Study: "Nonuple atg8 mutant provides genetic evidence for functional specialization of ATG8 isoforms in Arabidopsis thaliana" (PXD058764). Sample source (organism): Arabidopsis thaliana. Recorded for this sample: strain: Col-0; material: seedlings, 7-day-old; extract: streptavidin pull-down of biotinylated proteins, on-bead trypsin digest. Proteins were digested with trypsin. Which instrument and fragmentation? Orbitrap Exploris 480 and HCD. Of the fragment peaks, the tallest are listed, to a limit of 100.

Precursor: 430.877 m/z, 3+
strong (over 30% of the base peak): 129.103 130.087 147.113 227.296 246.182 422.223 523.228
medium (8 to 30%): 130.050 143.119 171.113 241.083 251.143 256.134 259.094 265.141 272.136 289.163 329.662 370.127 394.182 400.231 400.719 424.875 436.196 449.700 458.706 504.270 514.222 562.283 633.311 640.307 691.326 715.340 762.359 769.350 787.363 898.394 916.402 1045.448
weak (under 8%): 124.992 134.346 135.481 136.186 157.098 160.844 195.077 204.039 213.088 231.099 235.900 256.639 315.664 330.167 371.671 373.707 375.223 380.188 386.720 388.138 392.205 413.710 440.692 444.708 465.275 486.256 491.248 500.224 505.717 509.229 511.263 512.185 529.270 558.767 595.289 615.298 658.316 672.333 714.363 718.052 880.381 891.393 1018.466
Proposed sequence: RDKEEEEEVK (very strong)
PTMs: none
Calculated mass: 1289.6099 Da
Matched intensity: 63%
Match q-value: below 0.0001
Precursor neutral mass: 1289.609 Da
Ion assignments: 129.103 y1-H2O+, 130.087 y1-NH3+, 147.113 y1+, 231.099 EE-CO internal, 241.083 EE-H2O internal, 246.182 y2+, 256.134 b4-H2O++, 259.094 EE internal, 265.141 b4++, 272.136 b2+, 329.662 b5++, 370.127 EEE-H2O internal, 375.223 y3+, 388.138 EEE internal, 394.182 b6++, 400.231 b3+, 424.875 precursor-H2O+++, 449.700 b7-H2O++, 458.706 b7++, 486.256 y4-H2O+, 504.270 y4+, 511.263 b4-H2O+, 514.222 b8-H2O++, 523.228 b8++, 529.270 b4+, 615.298 y5-H2O+, 633.311 y5+, 640.307 b5-H2O+, 658.316 b5+, 762.359 y6+, 769.350 b6-H2O+, 787.363 b6+, 891.393 y7+, 898.394 b7-H2O+, 916.402 b7+, 1045.448 b8+